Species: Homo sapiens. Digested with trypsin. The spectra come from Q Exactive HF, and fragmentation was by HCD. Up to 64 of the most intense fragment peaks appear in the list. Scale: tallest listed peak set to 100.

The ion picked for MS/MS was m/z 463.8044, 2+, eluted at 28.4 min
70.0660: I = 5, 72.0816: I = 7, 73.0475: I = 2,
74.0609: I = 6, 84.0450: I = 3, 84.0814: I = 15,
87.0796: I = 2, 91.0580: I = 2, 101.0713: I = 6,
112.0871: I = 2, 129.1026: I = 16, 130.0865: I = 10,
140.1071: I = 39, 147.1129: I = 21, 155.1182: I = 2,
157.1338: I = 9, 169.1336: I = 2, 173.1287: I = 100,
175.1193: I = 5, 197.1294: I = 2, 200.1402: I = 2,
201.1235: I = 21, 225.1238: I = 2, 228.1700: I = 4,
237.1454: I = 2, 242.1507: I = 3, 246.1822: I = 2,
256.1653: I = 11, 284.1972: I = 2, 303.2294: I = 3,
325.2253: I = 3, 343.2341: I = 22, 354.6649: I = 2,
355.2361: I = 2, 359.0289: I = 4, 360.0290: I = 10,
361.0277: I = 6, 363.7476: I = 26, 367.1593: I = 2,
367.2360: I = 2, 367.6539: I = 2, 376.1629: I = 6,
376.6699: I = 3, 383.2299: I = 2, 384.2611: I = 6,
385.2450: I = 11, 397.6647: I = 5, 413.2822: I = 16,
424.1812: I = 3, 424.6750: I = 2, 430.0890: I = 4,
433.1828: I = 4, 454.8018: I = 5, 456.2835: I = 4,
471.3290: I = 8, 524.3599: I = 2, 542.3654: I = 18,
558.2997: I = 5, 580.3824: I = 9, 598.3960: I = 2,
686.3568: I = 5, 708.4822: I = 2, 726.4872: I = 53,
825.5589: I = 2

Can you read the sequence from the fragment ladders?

Precursor m/z 463.8044 at 2+ works out to 925.594 Da neutral mass.

Series: y; read from: C-terminus; start: water plus a proton (19.018):
y1 147.1129: +128.0951 = K
y2 246.1822: +99.0693 = V
y3 343.2341: +97.0519 = P
y4 471.3290: +128.0949 = K
y5 542.3654: +71.0364 = A
y ion 726.4872: +184.1218 = possibly A + L/I (order not shown)
y ion 825.5589: +99.0717 = V
MH+ exceeds the last y ion by 101.04, corresponding to T

b ladder as read from the N-terminus, with a proton (1.007) as the base:
b2 201.1235: +200.1162 = possibly L/I + S, or T + V (order not shown)
b ion 385.2450: +184.1215 = possibly A + L/I (order not shown)
b ion 456.2835: +71.0385 = A

Partial sequence: TV<184.1215>AKPVK.

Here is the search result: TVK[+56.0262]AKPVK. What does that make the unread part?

184.1215 = K[+56.0262] (calculated 184.121)
The peptide's calculated mass is 925.596 Da.

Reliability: 0.90
Annotation:
mz,ion
147.1129,y1
246.1822,y2
343.2341,y3
471.3290,y4
542.3654,y5
726.4872,y6
363.7476,y6 2+
825.5589,y7
413.2822,y7 2+
201.1235,b2
385.2450,b3
456.2835,b4
129.1026,y1-H2O
130.0865,y1-NH3
228.1700,y2-H2O
325.2253,y3-H2O
355.2361,y6-NH3 2+
367.2360,b3-H2O
74.0609,a1
173.1287,a2
454.8018,precursor-H2O 2+
169.1336,internal PV-CO
197.1294,internal PV
200.1402,internal AK
256.1653,internal K[+56.0262]A
284.1972,internal VK[+56.0262]
384.2611,internal K[+56.0262]AK
70.0660,immonium P
72.0816,immonium V
84.0814,immonium K-NH3